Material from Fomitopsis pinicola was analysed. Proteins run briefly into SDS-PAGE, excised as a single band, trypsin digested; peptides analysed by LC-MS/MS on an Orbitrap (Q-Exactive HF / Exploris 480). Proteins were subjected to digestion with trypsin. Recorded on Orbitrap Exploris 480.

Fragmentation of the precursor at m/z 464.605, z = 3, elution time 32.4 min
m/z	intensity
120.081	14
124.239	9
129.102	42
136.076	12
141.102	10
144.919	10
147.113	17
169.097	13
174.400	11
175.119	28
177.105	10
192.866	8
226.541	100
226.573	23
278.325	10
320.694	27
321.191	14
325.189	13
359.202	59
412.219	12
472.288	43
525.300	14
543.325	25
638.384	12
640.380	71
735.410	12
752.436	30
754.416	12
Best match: IKGEPLNPALPSR
Chance of being right: 0.98
Chemical formula: C62H106N18O18
Intensity explained: 58%
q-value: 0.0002
From protein: Mannosyl-oligosaccharide glucosidase (FOMPIDRAFT_148297, S8EP12)
Location: 121-133
Measured neutral mass: 1390.793 Da
Explained peaks:
141.102	b3-H2O++
169.097	int. PA
175.119	y1
320.694	y6++
325.189	int. PLN
359.202	y3
412.219	int. KGEP
472.288	y4
525.300	b5
543.325	y5
638.384	b6
640.380	y6
735.410	b7-NH3
752.436	b7
754.416	y7